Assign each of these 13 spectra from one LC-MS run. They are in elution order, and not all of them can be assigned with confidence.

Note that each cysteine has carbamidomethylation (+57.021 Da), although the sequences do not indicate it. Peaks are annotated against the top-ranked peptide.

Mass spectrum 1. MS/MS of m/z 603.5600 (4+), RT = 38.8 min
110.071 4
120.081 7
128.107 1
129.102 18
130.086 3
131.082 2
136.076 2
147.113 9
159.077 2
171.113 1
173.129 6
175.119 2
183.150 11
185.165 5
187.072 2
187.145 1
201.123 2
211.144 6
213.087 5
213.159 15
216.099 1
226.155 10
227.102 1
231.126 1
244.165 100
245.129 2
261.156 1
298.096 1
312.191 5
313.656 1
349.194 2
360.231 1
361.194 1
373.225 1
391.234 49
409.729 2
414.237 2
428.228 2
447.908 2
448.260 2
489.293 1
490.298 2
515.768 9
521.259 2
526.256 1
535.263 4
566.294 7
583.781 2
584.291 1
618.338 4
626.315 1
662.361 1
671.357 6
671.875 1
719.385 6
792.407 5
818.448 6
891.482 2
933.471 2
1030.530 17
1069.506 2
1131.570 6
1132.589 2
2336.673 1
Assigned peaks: 175.119 -> y1 | 361.194 -> y2 | 489.293 -> y3 | 618.338 -> y4 | 719.385 -> y5 | 818.448 -> y6 | 409.729 -> y6²⁺ | 933.471 -> y7 | 1030.530 -> y8 | 515.768 -> y8²⁺ | 1131.570 -> y9 | 566.294 -> y9²⁺ | 671.357 -> y11²⁺ | 447.908 -> y11³⁺ | 521.259 -> y18⁴⁺ | 201.123 -> b2 | 626.315 -> b5 | 313.656 -> b5²⁺ | 1069.506 -> b10 | 535.263 -> b10²⁺ | 583.781 -> b11²⁺ | 662.361 -> y11-H2O²⁺ | 312.191 -> b3-NH3 | 448.260 -> b4-H2O | 526.256 -> b10-H2O²⁺ | 173.129 -> a2 | 216.099 -> int. SAG | 110.071 -> imm H
ID: SLKHCVSAGEPITPDVTEKWR picked at isotope +1
Confidence: firm, 99%
Competing matches: none in contention
Molecular formula: C105H168N30O33S; Order not fixed by the main ion series: S1-L2, H4-C5, V6-E10

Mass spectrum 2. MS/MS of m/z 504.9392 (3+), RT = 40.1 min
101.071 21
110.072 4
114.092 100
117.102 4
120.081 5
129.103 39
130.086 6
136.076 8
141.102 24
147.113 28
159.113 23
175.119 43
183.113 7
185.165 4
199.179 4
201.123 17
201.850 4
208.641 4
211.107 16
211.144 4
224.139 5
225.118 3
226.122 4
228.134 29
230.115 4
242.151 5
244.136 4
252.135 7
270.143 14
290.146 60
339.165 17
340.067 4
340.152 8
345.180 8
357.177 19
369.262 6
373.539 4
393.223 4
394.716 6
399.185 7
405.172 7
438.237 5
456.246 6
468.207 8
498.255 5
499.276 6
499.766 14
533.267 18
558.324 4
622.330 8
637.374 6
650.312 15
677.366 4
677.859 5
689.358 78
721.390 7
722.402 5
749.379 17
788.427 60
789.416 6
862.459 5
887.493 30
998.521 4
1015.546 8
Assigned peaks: 175.119 -> y1 | 290.146 -> y2 | 405.172 -> y3 | 533.267 -> y4 | 689.358 -> y6 | 345.180 -> y6²⁺ | 788.427 -> y7 | 394.716 -> y7²⁺ | 887.493 -> y8 | 1015.546 -> y9 | 622.330 -> y11²⁺ | 270.143 -> b2 | 399.185 -> b3 | 498.255 -> b4 | 998.521 -> y9-NH3 | 499.276 -> y9-H2O²⁺ | 499.766 -> y9-NH3²⁺ | 677.366 -> y12-H2O²⁺ | 677.859 -> y12-NH3²⁺ | 252.135 -> b2-H2O | 114.092 -> a1 | 242.151 -> a2 | 228.134 -> int. VQ | 339.165 -> int. QEV-H2O | 357.177 -> int. QEV | 456.246 -> int. EVQV | 101.071 -> imm Q
ID: (+42.01)-VQEVQVVGVKDDR
Confidence: tentative, 55%
Competing matches: none of these, tentative, 45%

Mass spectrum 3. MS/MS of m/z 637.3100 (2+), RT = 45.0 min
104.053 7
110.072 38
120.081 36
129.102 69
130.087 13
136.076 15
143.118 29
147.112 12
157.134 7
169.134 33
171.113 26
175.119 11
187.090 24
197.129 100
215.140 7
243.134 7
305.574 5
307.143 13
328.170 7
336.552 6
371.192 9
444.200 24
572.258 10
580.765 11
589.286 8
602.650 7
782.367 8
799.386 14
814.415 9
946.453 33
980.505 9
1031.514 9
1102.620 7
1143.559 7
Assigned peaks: 147.112 -> y1 | 307.143 -> y2 | 444.200 -> y3 | 572.258 -> y4 | 799.386 -> y6 | 946.453 -> y7 | 197.129 -> b2 | 328.170 -> b3 | 589.286 -> b5 | 129.102 -> y1-H2O | 130.087 -> y1-NH3 | 782.367 -> y6-NH3 | 169.134 -> a2 | 104.053 -> imm M | 110.072 -> imm H | 120.081 -> imm F
ID: (+26.02)-LGMFNIQHCK
Confidence: fair, 80%
Competing matches: none of these, speculative, 20%

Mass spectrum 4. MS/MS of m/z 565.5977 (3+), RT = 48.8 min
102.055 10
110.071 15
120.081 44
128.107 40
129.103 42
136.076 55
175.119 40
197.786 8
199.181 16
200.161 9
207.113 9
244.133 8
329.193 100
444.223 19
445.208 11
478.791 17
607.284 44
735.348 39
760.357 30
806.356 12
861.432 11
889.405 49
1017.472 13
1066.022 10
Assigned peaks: 175.119 -> y1 | 329.193 -> y3 | 444.223 -> y4 | 607.284 -> y5 | 735.348 -> y7 | 760.357 -> b6 | 889.405 -> b7 | 445.208 -> b7²⁺ | 1017.472 -> b9 | 128.107 -> a1 | 102.055 -> imm E | 120.081 -> imm F | 136.076 -> imm Y
ID: (+42.01)-IFRDGEEAGAYDGPR
Confidence: fair, 75%
Competing matches: none of these, speculative, 25%

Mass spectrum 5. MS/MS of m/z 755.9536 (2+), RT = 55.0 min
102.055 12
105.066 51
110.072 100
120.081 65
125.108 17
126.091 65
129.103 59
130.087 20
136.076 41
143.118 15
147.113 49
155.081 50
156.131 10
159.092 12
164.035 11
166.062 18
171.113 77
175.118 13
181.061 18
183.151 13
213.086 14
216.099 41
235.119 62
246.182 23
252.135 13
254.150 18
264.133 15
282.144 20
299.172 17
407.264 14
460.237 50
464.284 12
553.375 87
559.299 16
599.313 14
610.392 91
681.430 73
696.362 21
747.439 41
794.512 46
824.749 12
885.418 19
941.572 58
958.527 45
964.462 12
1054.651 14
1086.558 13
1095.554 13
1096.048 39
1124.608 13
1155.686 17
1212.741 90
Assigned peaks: 147.113 -> y1 | 246.182 -> y2 | 553.375 -> y5 | 610.392 -> y6 | 681.430 -> y7 | 794.512 -> y8 | 941.572 -> y9 | 1212.741 -> y12 | 171.113 -> b1 | 299.172 -> b2 | 958.527 -> b9 | 129.103 -> y1-H2O | 130.087 -> y1-NH3 | 282.144 -> b2-NH3 | 143.118 -> a1 | 747.439 -> parent-NH3²⁺ | 155.081 -> int. GP | 252.135 -> int. GPP | 407.264 -> int. PPLV | 120.081 -> imm F
ID: (+42.01)-KQGTIFLAGPPLVK
Confidence: fair, 70%
Competing matches: K(+42.01)QGTIFLAGPPLVK, speculative, 15%; none of these, speculative, 15%

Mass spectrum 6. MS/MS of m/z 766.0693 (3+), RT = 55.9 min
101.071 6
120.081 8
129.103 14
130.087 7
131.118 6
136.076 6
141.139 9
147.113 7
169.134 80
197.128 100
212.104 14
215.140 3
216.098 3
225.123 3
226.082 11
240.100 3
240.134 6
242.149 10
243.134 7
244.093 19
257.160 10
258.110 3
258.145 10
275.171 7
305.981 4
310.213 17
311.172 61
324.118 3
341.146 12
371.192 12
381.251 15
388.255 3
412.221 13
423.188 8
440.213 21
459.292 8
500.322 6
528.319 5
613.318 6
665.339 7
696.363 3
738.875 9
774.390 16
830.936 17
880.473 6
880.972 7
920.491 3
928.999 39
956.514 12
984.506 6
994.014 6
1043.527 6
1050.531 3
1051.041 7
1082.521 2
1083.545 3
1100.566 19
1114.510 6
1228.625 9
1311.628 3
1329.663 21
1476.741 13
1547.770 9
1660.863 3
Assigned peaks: 147.113 -> y1 | 275.171 -> y2 | 388.255 -> y3 | 459.292 -> y4 | 956.514 -> y8 | 1100.566 -> y10 | 1228.625 -> y11 | 1329.663 -> y12 | 665.339 -> y12²⁺ | 1476.741 -> y13 | 738.875 -> y13²⁺ | 1547.770 -> y14 | 774.390 -> y14²⁺ | 1660.863 -> y15 | 830.936 -> y15²⁺ | 880.473 -> y16²⁺ | 928.999 -> y17²⁺ | 1050.531 -> y19²⁺ | 197.128 -> b2 | 311.172 -> b3 | 440.213 -> b4 | 129.103 -> y1-H2O | 130.087 -> y1-NH3 | 257.160 -> y2-H2O | 258.145 -> y2-NH3 | 1083.545 -> y10-NH3 | 984.506 -> y18-H2O²⁺ | 423.188 -> b4-NH3 | 169.134 -> a2 | 412.221 -> a4 | 216.098 -> int. NE-CO | 226.082 -> int. NE-H2O | 242.149 -> int. LQ | 244.093 -> int. NE | 310.213 -> int. PVL | 341.146 -> int. NEP | 381.251 -> int. PVLA | 528.319 -> int. PVLAF | 101.071 -> imm Q | 120.081 -> imm F | 880.972 -> y16²⁺ M+1 | 1051.041 -> y19²⁺ M+1
ID: (+26.02)-VANEPVLAFTQGSPERDALQK
Confidence: fair, 80%
Competing matches: none of these, speculative, 20%

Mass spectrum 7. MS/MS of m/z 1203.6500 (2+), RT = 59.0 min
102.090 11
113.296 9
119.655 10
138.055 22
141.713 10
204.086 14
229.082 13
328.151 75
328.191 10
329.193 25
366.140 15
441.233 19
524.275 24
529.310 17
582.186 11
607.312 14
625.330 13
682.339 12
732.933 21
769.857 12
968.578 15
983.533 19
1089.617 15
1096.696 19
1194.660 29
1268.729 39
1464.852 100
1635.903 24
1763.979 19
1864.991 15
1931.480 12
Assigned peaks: 329.193 -> y3 | 529.310 -> y5 | 968.578 -> y9 | 1096.696 -> y10 | 1268.729 -> y12 | 1464.852 -> y14 | 732.933 -> y14²⁺ | 1635.903 -> y16 | 1763.979 -> y18 | 983.533 -> y20²⁺ | 1089.617 -> y22²⁺ | 229.082 -> b2 | 328.151 -> b3 | 441.233 -> b4 | 524.275 -> b5-H2O | 682.339 -> b7-H2O | 1194.660 -> parent-H2O²⁺
ID: (+42.01)-ADVLTTGAGNPVGDKLNVITVGPR
Confidence: good, 85%
Competing matches: none of these, speculative, 15%
Molecular formula: C104H176N30O35; Error: -2.5 ppm; Order not fixed by the main ion series: A1-D2, G7-A8, G9-N10, P11-V12, G13-D14, L16-I19, T20-V21, G22-R24

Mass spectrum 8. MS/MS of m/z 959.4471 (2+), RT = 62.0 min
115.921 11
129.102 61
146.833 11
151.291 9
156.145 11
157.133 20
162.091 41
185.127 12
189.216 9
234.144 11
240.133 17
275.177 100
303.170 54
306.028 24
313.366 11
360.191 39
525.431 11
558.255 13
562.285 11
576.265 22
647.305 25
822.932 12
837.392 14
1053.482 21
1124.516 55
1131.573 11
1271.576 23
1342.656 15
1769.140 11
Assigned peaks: 562.285 -> y6 | 1053.482 -> y10 | 1124.516 -> y11 | 1271.576 -> y12 | 303.170 -> b2 | 360.191 -> b3 | 576.265 -> b5 | 647.305 -> b6 | 129.102 -> y1-H2O | 558.255 -> b5-H2O | 275.177 -> a2
ID: (+26.02)-LYGSEAFATDFQDSAAAK
Confidence: tentative, 40%
Competing matches: none of these, tentative, 60%

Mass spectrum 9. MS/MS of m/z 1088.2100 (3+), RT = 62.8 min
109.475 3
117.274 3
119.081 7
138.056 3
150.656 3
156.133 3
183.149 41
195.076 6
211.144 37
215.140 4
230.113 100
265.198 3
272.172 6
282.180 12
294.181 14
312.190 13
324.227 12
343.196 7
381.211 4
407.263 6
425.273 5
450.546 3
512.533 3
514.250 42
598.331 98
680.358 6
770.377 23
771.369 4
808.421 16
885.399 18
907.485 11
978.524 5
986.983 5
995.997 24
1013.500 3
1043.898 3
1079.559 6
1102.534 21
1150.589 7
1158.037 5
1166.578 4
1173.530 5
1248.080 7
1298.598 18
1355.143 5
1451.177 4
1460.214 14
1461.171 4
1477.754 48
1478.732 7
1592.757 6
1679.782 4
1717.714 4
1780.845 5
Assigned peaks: 272.172 -> y2 | 598.331 -> y5 | 770.377 -> y7 | 885.399 -> y8 | 1013.500 -> y9 | 1173.530 -> y10 | 1248.080 -> y23²⁺ | 1298.598 -> y24²⁺ | 1355.143 -> y25²⁺ | 1460.214 -> y27²⁺ | 230.113 -> b2 | 343.196 -> b3 | 1158.037 -> y22-NH3²⁺ | 183.149 -> int. IP-CO | 211.144 -> int. IP | 215.140 -> int. LT | 324.227 -> int. IPI | 425.273 -> int. PILT
ID: TQIPILTYQGGSVEAAQAFLCKN(+0.98)GDPQTPR picked at isotope +1
Confidence: fair, 70%
Competing matches: none of these, speculative, 30%

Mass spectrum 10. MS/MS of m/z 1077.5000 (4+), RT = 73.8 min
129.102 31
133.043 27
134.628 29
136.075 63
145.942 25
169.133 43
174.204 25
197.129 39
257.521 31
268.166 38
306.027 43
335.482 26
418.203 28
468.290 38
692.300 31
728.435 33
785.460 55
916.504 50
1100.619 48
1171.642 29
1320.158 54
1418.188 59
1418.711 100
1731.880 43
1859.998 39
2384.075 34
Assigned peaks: 468.290 -> y4 | 728.435 -> y6 | 785.460 -> y7 | 916.504 -> y8 | 1100.619 -> y10 | 1171.642 -> y11 | 1731.880 -> y16 | 1859.998 -> y17 | 1320.158 -> y24²⁺ | 129.102 -> y1-H2O | 268.166 -> int. APV | 133.043 -> imm C(cam) | 136.075 -> imm Y
ID: DYCGTM(+15.99)IIDGEEAPVAYTLDDTKPEGNYAAIMGFILAHK picked at isotope +1
Confidence: tentative, 55%
Competing matches: none of these, tentative, 45%

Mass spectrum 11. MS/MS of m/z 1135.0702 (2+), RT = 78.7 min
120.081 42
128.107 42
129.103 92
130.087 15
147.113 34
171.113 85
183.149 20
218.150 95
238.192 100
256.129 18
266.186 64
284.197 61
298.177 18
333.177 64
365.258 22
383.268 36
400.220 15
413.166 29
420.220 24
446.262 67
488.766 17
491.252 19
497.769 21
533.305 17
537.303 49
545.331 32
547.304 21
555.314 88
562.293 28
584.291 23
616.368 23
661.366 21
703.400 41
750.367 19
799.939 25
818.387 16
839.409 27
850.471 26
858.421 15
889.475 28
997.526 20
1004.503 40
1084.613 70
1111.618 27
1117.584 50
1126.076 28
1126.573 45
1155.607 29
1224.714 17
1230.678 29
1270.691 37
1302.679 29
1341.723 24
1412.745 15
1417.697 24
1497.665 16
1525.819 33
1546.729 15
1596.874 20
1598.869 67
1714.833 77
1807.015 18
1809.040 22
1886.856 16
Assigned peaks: 147.113 -> y1 | 218.150 -> y2 | 333.177 -> y3 | 446.262 -> y4 | 545.331 -> y5 | 616.368 -> y6 | 703.400 -> y7 | 850.471 -> y8 | 1155.607 -> y11 | 1302.679 -> y12 | 1417.697 -> y13 | 1714.833 -> y16 | 284.197 -> b2 | 383.268 -> b3 | 555.314 -> b5 | 129.103 -> y1-H2O | 130.087 -> y1-NH3 | 266.186 -> b2-H2O | 365.258 -> b3-H2O | 537.303 -> b5-H2O | 818.387 -> b15-H2O²⁺ | 128.107 -> a1 | 1126.076 -> parent-H2O²⁺ | 171.113 -> int. AV | 400.220 -> int. KVGD | 413.166 -> int. DPAE | 120.081 -> imm F | 1126.573 -> parent-H2O²⁺ M+1
ID: (+42.01)-IKVGDPAEDFGTFFSAVIDAK
Confidence: good, 85%
Competing matches: none of these, speculative, 15%
Molecular formula: C105H157N23O33; Error: -2.5 ppm; Order not fixed by the main ion series: I1-K2, G4-D5, P6-E8, G11-F13

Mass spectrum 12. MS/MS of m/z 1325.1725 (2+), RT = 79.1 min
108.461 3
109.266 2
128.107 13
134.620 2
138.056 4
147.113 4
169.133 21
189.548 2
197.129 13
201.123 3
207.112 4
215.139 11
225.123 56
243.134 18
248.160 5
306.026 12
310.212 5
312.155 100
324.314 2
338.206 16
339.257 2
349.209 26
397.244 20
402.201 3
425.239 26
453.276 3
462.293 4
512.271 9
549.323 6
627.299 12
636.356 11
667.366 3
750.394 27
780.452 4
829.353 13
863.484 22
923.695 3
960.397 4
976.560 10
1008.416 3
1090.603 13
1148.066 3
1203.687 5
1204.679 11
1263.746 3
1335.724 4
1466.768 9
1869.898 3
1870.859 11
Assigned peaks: 147.113 -> y1 | 248.160 -> y2 | 349.209 -> y3 | 462.293 -> y4 | 549.323 -> y5 | 636.356 -> y6 | 750.394 -> y7 | 863.484 -> y8 | 976.560 -> y9 | 1090.603 -> y10 | 1203.687 -> y11 | 1869.898 -> y17 | 243.134 -> b2 | 453.276 -> b4 | 667.366 -> b6 | 780.452 -> b7 | 225.123 -> b2-H2O | 338.206 -> b3-H2O | 128.107 -> a1 | 215.139 -> a2 | 169.133 -> int. PV-CO | 197.129 -> int. PV | 201.123 -> int. SI | 310.212 -> int. IPV | 312.155 -> int. PVD | 397.244 -> int. SIPV | 402.201 -> int. INSS | 425.239 -> int. IPVD | 512.271 -> int. PVDIS | 627.299 -> int. PVDISD
ID: (+42.01)-ISIPVDISDSDMMLNIINSSITTK
Confidence: fair, 80%
Competing matches: none of these, speculative, 20%

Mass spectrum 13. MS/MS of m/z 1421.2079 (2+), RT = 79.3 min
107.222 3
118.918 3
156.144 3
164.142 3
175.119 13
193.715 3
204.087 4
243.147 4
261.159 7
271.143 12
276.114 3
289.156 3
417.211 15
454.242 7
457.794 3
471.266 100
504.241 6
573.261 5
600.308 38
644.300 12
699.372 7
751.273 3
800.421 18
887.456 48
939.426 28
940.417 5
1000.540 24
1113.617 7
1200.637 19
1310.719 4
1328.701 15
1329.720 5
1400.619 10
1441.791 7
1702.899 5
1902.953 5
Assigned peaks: 175.119 -> y1 | 471.266 -> y4 | 600.308 -> y5 | 699.372 -> y6 | 800.421 -> y7 | 887.456 -> y8 | 1000.540 -> y9 | 1113.617 -> y10 | 1200.637 -> y11 | 1328.701 -> y12 | 1441.791 -> y13 | 1702.899 -> y15 | 289.156 -> b2 | 417.211 -> b3 | 504.241 -> b4 | 939.426 -> b8 | 1400.619 -> b12 | 454.242 -> y4-NH3 | 1310.719 -> y12-H2O | 271.143 -> b2-H2O | 573.261 -> b5-H2O | 644.300 -> b6-H2O | 261.159 -> a2
ID: (+42.01)-VFQSSANYAENFIQSIISTVEPAQR
Confidence: good, 90%
Competing matches: none in contention
Molecular formula: C126H193N33O42; Error: +1.1 ppm; Order not fixed by the main ion series: V1-F2, S5-Y8, A9-E10, N11-F12, P22-Q24

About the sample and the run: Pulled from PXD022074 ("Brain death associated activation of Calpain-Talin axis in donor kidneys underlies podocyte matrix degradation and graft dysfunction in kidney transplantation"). This sample is of Homo sapiens origin. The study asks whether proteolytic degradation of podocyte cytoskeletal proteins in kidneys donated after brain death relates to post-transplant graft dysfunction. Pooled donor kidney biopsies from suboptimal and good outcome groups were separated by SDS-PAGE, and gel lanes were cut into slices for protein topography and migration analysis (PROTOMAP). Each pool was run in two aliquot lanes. The sample: run type: fraction series; material: kidney cortex biopsy, pooled; fraction: gel slice 12. Proteins were cut into peptides with trypsin. Spectra from Q Exactive HF.